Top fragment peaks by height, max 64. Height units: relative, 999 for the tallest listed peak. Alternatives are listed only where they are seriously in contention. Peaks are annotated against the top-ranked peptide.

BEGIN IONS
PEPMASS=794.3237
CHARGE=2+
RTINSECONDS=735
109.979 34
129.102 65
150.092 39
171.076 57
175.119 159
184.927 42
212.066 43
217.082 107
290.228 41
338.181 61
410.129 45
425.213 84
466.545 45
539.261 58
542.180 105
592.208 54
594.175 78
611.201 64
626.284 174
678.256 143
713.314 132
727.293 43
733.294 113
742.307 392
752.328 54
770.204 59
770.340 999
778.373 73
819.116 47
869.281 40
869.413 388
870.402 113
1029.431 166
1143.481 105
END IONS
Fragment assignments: y1 (175.119), b2 (217.082), y2 (338.181), y3 (425.213), y4 (539.261), b6-NH3 (542.180), y5 (626.284), y6 (713.314), y7-H2O (752.328), y7 (770.340), y8 (869.413), y9 (1029.431), y10 (1143.481)
Interpretation: TDGGNNC(+57.02)VGSSNSYR 0.99
Modified residues: carbamidomethylation on C7 | Calculated monoisotopic mass: 1586.6379 Da | Precursor mass error: -3.2 ppm | Explained intensity: 61% | Backbone bonds with an ion: 11 of 14 | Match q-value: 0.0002 | Taxon: Salmo salar

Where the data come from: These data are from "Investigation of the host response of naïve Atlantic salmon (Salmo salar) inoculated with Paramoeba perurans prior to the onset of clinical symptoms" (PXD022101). The analysed material came from Salmo salar. The sample: material: blood serum. Proteins were subjected to digestion with trypsin. Acquisition: HCD on Q Exactive.